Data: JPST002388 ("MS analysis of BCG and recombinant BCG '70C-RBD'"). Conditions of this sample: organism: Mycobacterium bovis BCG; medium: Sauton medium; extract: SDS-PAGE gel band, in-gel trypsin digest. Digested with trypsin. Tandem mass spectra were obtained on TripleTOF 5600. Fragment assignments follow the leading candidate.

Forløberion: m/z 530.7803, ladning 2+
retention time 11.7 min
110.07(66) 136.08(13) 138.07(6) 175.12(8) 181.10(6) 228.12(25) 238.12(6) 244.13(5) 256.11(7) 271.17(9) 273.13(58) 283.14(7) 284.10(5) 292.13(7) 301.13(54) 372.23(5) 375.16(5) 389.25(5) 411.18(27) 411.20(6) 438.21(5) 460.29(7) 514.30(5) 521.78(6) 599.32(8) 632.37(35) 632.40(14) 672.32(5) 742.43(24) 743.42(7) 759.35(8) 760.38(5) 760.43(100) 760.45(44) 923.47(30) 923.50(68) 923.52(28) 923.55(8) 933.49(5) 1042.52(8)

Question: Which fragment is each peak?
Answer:
y1 175.12
y3 389.25
y4 460.29
y6 632.37
y7 760.43
y8 923.50
b2 301.13
y2-NH3 271.17
y3-NH3 372.23
y5-NH3 514.30
y7-H2O 742.43
y7-NH3 743.42
b3-H2O 411.18
b5-H2O++ 292.13
a2 273.13
prec-H2O++ 521.78
int TAA 244.13
imm(H) 110.07
imm(Y) 136.08

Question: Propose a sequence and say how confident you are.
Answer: HYQTAATLR (99%)

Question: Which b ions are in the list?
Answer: b2.

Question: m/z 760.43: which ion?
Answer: m/z: 760.43 | Ion: y7 | Description: the last 7 residues (QTAATLR), charge 1+

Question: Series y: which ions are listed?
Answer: y1, y3, y4, y6, y7 and y8.